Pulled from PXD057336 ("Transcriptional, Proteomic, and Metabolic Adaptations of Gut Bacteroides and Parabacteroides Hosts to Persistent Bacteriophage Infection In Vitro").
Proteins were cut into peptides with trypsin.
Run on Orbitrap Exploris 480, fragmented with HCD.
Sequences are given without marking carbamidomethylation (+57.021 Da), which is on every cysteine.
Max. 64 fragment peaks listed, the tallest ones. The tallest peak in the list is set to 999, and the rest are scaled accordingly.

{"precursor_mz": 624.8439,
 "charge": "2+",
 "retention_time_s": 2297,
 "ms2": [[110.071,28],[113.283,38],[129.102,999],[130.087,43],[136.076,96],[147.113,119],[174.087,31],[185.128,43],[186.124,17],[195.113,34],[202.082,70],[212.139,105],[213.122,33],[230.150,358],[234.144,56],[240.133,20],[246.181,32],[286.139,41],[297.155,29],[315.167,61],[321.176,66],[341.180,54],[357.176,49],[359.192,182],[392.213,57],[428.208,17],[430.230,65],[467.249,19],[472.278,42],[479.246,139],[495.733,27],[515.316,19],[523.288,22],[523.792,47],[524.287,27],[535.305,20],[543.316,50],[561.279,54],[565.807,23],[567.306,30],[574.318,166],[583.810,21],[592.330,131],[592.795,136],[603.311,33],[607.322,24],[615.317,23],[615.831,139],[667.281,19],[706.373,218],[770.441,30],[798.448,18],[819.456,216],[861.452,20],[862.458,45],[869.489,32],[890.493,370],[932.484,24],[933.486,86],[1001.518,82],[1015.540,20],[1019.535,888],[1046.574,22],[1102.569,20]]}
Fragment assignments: 147.113 = y1 | 234.144 = y2 | 321.176 = y3 | 392.213 = y4 | 479.246 = y5 | 592.330 = y6 | 706.373 = y7 | 819.456 = y8 | 890.493 = y9 | 1019.535 = y10 | 574.318 = y11^2+ | 230.150 = b2 | 359.192 = b3 | 430.230 = b4 | 543.316 = b5 | 770.441 = b7 | 1015.540 = b10 | 1102.569 = b11 | 129.102 = y1-18 | 130.087 = y1-17 | 1001.518 = y10-18 | 565.807 = y11-17^2+ | 212.139 = b2-18 | 213.122 = b2-17 | 341.180 = b3-18 | 515.316 = a5 | 615.831 = parent-18^2+ | 185.128 = internal AL
Likeliest peptide: TKEALNLSASSK
Match probability: 0.99
Next best: none
PTMs: none
Formula: C52H93N15O20
Monoisotopic mass: 1247.6721 Da
Precursor error: +0.9 ppm
Observed mass: 1247.673 Da
Likely co-fragmented peptide: NSLANM[Oxidation]KPEVK/2 at m/z 623.83, with 202.082 = b2 | 246.181 = y2 | 315.167 = b3 | 472.278 = y4 | 861.452 = y7 | 932.484 = y8